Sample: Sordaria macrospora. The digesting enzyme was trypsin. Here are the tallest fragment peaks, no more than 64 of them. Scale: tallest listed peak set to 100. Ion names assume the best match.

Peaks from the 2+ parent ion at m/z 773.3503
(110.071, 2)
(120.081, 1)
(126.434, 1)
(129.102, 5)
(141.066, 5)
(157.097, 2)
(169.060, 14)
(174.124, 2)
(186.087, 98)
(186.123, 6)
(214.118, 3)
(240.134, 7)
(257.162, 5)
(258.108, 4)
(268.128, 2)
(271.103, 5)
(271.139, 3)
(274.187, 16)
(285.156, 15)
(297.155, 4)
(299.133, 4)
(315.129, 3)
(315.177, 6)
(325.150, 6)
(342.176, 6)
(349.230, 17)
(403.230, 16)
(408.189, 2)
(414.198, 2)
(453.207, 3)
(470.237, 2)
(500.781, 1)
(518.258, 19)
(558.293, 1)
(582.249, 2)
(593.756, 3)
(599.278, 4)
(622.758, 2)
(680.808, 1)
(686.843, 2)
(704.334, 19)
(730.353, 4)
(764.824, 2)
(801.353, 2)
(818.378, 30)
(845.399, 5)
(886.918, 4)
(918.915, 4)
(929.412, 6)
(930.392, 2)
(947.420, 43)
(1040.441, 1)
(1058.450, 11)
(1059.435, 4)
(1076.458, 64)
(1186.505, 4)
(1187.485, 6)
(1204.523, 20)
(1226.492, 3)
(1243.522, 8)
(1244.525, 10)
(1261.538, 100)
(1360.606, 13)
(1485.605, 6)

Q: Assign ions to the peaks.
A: 129.102 int(VG-CO), 157.097 int(VG), 169.060 b2-NH3, 186.087 b2, 186.123 int(NV-CO), 214.118 int(NV), 257.162 a3, 258.108 int(QE), 268.128 b3-NH3, 271.139 int(NVG), 274.187 y2, 285.156 b3, 315.129 int(GQE), 325.150 b4-NH3, 342.176 b4, 403.230 y3, 414.198 int(VGQE), 453.207 b5-NH3, 470.237 b5, 518.258 y4, 582.249 b6-NH3, 593.756 y9-H2O++, 599.278 b6, 622.758 y10-NH3++, 680.808 y11++, 704.334 y5, 801.353 y6-NH3, 818.378 y6, 929.412 y7-H2O, 930.392 y7-NH3, 947.420 y7, 1058.450 y8-H2O, 1059.435 y8-NH3, 1076.458 y8, 1186.505 y9-H2O, 1187.485 y9-NH3, 1204.523 y9, 1243.522 y10-H2O, 1244.525 y10-NH3, 1261.538 y10, 1360.606 y11

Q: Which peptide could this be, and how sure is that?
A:
1. ANVGQEENWDEVR [almost certain]

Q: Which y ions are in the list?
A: y2, y3, y4, y5, y6, y7, y8, y9, y10 and y11.

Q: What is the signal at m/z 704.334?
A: Assignment for m/z 704.334: y5, i.e. the last 5 residues (WDEVR), charge 1+.

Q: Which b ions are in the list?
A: b2, b3, b4, b5 and b6.